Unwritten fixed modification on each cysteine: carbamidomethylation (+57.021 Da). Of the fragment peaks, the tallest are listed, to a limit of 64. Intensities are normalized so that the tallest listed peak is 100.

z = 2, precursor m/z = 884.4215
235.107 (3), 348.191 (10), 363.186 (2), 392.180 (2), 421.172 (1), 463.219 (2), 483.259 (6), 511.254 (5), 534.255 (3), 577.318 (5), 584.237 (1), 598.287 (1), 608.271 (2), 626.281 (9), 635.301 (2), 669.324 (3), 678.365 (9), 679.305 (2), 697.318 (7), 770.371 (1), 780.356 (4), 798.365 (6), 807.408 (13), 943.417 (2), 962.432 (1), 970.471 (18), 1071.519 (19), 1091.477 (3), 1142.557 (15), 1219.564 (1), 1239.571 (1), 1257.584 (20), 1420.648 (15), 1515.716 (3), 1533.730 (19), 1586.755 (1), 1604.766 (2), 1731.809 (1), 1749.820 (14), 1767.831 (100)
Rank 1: YALYDATYETK[+86.0368]ESK, fairly high
PTMs: hydroxyisobutyrylation on K11; Precursor error: +1.9 ppm; Bond coverage: 11 of 13; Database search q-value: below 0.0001; Observed mass: 1766.828 Da; Residues the ladder does not order: E12-K14
Fragment ions: y3 = 363.19; y4 = 577.32; y5 = 678.37; y6 = 807.41; y7 = 970.47; y8 = 1071.52; y9 = 1142.56; y10 = 1257.58; y11 = 1420.65; y12 = 1533.73; y13 = 1604.77; b2 = 235.11; b3 = 348.19; b4 = 511.25; b5 = 626.28; b6 = 697.32; b7 = 798.37; y10-H2O = 1239.57; y12-H2O = 1515.72; y13-H2O = 1586.76; b5-H2O = 608.27; b6-H2O = 679.31; b7-H2O = 780.36; b8-H2O = 943.42; a4 = 483.26; a5 = 598.29; a6 = 669.32; a7 = 770.37; prec = 1767.83; int. LYD = 392.18; int. ALYD = 463.22

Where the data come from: Organism: Mus musculus. Recorded for this sample: material: kidney. The protease here was trypsin. MS/MS acquired on timsTOF Pro. Fragment peaks have been charge-reduced to 1+ wherever their charge could be determined.